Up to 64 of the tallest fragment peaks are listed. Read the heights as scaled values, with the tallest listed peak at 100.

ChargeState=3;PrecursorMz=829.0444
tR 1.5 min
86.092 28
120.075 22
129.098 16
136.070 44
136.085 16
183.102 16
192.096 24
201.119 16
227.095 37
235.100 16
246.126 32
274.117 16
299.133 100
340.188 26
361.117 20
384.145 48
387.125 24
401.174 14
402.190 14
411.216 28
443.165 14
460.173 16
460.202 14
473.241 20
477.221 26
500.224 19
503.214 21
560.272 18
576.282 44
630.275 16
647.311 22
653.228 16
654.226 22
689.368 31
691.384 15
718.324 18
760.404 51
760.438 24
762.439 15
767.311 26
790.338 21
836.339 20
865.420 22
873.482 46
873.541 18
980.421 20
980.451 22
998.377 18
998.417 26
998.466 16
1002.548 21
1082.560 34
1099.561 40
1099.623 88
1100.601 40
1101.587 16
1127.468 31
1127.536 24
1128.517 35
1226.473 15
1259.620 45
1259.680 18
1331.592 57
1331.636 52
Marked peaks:
477.221  y4
576.282  y5 +V
689.368  y6 +I
760.404  y7 +A
873.482  y8 +L
1002.548  y9 +E
1099.561  y10 +P
1259.620  y11 +C(cam)
274.117  b2 +C(cam)I
654.226  b5 +YC(cam)G
767.311  b6 +L
998.377  b8 +C(cam)A
1226.473  b10 +EV
460.202  y4-NH3
1082.560  y10-NH3
246.126  a2
411.216  int PELA
Possible identities:
1) C(cam)IYC(cam)GLC(cam)AEVC(cam)PELAIVMGNR [0.99]
Modified residues: carbamidomethylation on C1, carbamidomethylation on C4, carbamidomethylation on C7 and carbamidomethylation on C11
Calculated monoisotopic mass: 2484.1092 Da
Precursor error: +0.9 ppm
Intensity explained: 29%
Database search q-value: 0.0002

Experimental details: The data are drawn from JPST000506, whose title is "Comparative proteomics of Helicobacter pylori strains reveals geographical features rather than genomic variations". The sample: organism: Helicobacter pylori. The peptides come from proteins digested with trypsin.